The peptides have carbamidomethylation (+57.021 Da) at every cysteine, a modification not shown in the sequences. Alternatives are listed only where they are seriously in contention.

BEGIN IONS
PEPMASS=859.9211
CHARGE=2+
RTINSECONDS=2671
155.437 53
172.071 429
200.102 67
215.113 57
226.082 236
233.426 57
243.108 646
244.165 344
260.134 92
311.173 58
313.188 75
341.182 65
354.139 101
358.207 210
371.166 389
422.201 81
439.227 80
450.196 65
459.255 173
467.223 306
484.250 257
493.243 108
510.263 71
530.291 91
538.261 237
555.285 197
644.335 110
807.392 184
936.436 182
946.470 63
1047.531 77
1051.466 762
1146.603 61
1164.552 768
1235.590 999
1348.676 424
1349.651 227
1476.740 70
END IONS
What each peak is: 244.165 = y2+ +PK | 358.207 = y3+ +N | 459.255 = y4+ +T | 530.291 = y5+ +A | 644.335 = y6+ +N | 807.392 = y7+ +Y | 936.436 = y8+ +E | 1051.466 = y9+ +D | 1164.552 = y10+ +I | 1235.590 = y11+ +A | 1348.676 = y12+ +L | 1476.740 = y13+ +Q | 172.071 = b2+ +NG | 243.108 = b3+ +A | 371.166 = b4+ +Q | 484.250 = b5+ +L | 555.285 = b6+ +A | 341.182 = y3-NH3+ | 226.082 = b3-NH3+ | 354.139 = b4-NH3+ | 467.223 = b5-NH3+ | 538.261 = b6-NH3+ | 215.113 = a3+ | 200.102 = int(AQ) | 313.188 = int(AQL) | 450.196 = int(YNAT)
Likeliest peptide: NGAQLAIDEYNATNPK 99%
Mods: none
Chemical formula: C73H115N21O27
Share of listed intensity explained: 88%
Bonds covered: 13 of 15
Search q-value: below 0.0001
Species: Amycolatopsis mediterranei
Residues whose order the peaks leave open: N1-G2, P15-K16

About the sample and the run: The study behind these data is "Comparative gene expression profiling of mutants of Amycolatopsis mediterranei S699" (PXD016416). The sample derives from Amycolatopsis mediterranei S699. Sample details: material: cells. The proteins underwent trypsin digestion. Tandem mass spectra were obtained on Q Exactive.